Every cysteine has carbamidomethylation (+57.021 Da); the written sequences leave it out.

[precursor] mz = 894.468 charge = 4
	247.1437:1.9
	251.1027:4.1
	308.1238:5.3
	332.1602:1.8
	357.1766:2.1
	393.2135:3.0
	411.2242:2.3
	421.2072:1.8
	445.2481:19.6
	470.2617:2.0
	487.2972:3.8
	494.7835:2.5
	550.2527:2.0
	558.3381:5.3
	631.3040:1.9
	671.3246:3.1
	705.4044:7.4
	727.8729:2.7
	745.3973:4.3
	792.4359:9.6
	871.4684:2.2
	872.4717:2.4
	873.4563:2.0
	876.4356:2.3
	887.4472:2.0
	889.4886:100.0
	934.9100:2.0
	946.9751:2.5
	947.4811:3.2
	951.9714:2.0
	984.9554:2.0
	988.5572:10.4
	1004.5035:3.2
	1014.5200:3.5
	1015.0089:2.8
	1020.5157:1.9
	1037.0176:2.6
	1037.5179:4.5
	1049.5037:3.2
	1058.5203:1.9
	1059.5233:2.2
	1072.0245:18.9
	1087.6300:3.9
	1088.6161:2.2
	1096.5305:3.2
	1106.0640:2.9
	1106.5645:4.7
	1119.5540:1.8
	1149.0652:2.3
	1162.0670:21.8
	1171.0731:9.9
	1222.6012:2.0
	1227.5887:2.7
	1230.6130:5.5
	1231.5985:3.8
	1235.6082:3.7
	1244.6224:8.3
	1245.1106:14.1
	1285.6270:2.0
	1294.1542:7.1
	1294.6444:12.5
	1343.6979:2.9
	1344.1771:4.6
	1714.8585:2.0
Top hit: SYGLEVVMARPFNHLGAGQDPTFVVPSFAAQIR
Confidence: good
Mods: none; Elemental formula: C163H248N44O45S; Calculated monoisotopic mass: 3573.8191 Da; Bond coverage: 16 of 32; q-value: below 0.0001; Taxon: Myxococcus xanthus; Residues whose order the peaks leave open: S1-Y2, V6-R10, P11-L15, G16-Q19, P21-T22, A30-R33
Interpreted peaks: 487.30 (y4) | 558.34 (y5) | 705.40 (y6) | 792.44 (y7) | 889.49 (y8) | 445.25 (y8^2+) | 988.56 (y9) | 494.78 (y9^2+) | 1087.63 (y10) | 251.10 (b2) | 308.12 (b3) | 421.21 (b4) | 550.25 (b5) | 1106.56 (b10) | 1714.86 (b15) | 1014.52 (b19^2+) | 1072.02 (b20^2+) | 1171.07 (b22^2+) | 1244.62 (b23^2+) | 1294.15 (b24^2+) | 871.47 (y8-H2O) | 872.47 (y8-NH3) | 631.30 (b6-H2O) | 1162.07 (b22-H2O^2+) | 1235.61 (b23-H2O^2+) | 1285.63 (b24-NH3^2+) | 393.21 (a4) | 247.14 (internal FV) | 332.16 (internal PSF)

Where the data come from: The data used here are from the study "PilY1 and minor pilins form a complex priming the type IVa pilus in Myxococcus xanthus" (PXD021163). Sample: Myxococcus xanthus DK 1622. Conditions of this sample: strain: DK1622 derivative. Cleaved with trypsin. Measured on Q Exactive.